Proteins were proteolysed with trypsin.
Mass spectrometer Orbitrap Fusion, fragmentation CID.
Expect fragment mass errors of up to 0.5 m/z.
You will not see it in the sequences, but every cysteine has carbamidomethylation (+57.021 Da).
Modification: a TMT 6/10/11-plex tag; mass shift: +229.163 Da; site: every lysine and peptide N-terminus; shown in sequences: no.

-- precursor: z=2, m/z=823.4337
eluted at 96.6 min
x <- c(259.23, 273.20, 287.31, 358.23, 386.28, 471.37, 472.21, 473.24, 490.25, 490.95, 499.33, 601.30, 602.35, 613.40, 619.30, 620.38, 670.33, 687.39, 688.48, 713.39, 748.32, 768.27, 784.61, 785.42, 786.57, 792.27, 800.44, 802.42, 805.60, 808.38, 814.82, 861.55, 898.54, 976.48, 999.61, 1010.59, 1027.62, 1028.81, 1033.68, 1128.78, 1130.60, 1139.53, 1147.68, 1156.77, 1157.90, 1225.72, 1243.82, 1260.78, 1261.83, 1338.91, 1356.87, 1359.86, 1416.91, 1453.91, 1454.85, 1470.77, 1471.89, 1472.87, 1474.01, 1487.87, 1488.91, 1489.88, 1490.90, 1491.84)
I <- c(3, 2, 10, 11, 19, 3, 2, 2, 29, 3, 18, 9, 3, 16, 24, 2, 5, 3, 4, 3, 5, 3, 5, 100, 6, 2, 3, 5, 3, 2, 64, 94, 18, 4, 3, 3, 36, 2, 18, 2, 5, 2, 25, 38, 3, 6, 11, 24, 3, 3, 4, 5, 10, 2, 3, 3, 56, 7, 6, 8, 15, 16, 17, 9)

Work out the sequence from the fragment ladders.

Precursor m/z 823.4337, charge 2+, neutral mass 1644.853 Da.

y ladder from the C-terminus, baseline water + proton = 19.018:
y ion 490.25: +471.23 = possibly K(+229.16) + N (order not shown)
y ion 619.30: +129.05 = E
y ion 748.32: +129.02 = E
y ion 861.55: +113.23 = L/I
y ion 976.48: +114.93 = D
y ion 1033.68: +57.20 = G
y ion 1147.68: +114.00 = N
y ion 1260.78: +113.10 = L/I
y ion 1359.86: +99.08 = V
Whole peptide (MH+) minus the last y ion: 286.00 = G with the terminal +229.16

b series, N-terminal end first, starting from the mass of a proton (1.007):
b1 287.31: +286.30 = G with the terminal +229.16
b2 386.28: +98.97 = V
b3 499.33: +113.05 = L/I
b4 613.40: +114.07 = N
b5 670.33: +56.93 = G
b6 785.42: +115.09 = D
b7 898.54: +113.12 = L/I
b8 1027.62: +129.08 = E
b9 1156.77: +129.15 = E
b10 1243.82: +87.05 = S
b11 1356.87: +113.05 = L/I
b12 1471.89: +115.02 = D
From the final b ion to the whole peptide (MH+ minus water): 155.96 = R

Sequence matched: GVLNGDIEESIDR (theoretical mass 1644.852 Da). The mass differences alone cannot distinguish L from I.

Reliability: secure, 99%
Peak labels:
| m/z | ion |
|---|---|
| 259.23 | a1 |
| 273.20 | y2-NH3 |
| 287.31 | b1 |
| 358.23 | a2 |
| 386.28 | b2 |
| 471.37 | a3 |
| 490.25 | y4 |
| 499.33 | b3 |
| 601.30 | y5-H2O |
| 613.40 | b4 |
| 619.30 | y5 |
| 620.38 | y5 iso1 |
| 670.33 | b5 |
| 748.32 | y6 |
| 785.42 | b6 |
| 786.57 | b6 iso1 |
| 814.82 | prec-H2O²⁺ |
| 861.55 | y7 |
| 898.54 | b7 |
| 976.48 | y8 |
| 999.61 | a8 |
| 1010.59 | b8-NH3 |
| 1027.62 | b8 |
| 1028.81 | b8 iso1 |
| 1033.68 | y9 |
| 1128.78 | a9 |
| 1130.60 | y10-NH3 |
| 1139.53 | b9-NH3 |
| 1147.68 | y10 |
| 1156.77 | b9 |
| 1157.90 | b9 iso1 |
| 1225.72 | b10-H2O |
| 1243.82 | b10 |
| 1260.78 | y11 |
| 1261.83 | y11 iso1 |
| 1338.91 | b11-H2O |
| 1356.87 | b11 |
| 1359.86 | y12 |
| 1453.91 | b12-H2O |
| 1454.85 | b12-NH3 |
| 1471.89 | b12 |
| 1472.87 | b12 iso1 |